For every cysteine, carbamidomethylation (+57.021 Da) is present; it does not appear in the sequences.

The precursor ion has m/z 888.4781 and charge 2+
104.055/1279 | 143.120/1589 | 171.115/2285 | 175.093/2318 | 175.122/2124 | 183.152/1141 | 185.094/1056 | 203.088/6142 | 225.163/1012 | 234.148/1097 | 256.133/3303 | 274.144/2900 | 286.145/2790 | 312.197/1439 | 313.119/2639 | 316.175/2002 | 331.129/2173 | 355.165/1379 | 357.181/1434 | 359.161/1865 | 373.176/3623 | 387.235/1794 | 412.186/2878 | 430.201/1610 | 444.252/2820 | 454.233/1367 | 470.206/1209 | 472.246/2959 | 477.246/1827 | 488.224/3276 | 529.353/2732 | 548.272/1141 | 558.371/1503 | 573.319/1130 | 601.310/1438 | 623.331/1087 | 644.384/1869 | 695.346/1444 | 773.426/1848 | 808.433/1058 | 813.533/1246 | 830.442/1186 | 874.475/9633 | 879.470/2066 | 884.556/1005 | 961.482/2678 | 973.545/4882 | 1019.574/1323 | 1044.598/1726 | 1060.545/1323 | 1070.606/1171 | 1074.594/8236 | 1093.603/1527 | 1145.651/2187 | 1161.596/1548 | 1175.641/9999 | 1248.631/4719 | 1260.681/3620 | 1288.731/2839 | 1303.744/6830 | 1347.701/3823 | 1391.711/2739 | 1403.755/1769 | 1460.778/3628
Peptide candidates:
  MALGDLTTVTEDLQIR, probability 99%
Elemental formula: C75H130N20O27S | Calculated monoisotopic mass: 1774.9135 Da | Precursor mass error: +15.8 ppm | Backbone bonds with an ion: 12 of 15 | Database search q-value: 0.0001 | Order not fixed by the main ion series: M1-A2, L13-I15
Assignments:
mz,ion
104.06,imm. M
143.12,LG-CO internal
171.12,LG internal
175.09,a2
175.12,y1
203.09,b2
286.15,LGD internal
316.18,b3
357.18,DLQ internal
488.22,b5
529.35,y4
573.32,a6
601.31,b6
644.38,y5
773.43,y6
874.48,y7
879.47,p-H2O²⁺
973.55,y8
1074.59,y9
1175.64,y10
1288.73,y11
1403.76,y12
1460.78,y13

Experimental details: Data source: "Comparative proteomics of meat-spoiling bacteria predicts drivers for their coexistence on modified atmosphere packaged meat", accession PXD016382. Sample conditions: material: bacterial cells; medium: meat simulation medium; time: exponential growth phase. The digestion used trypsin. Acquired on Q Exactive HF-X with HCD.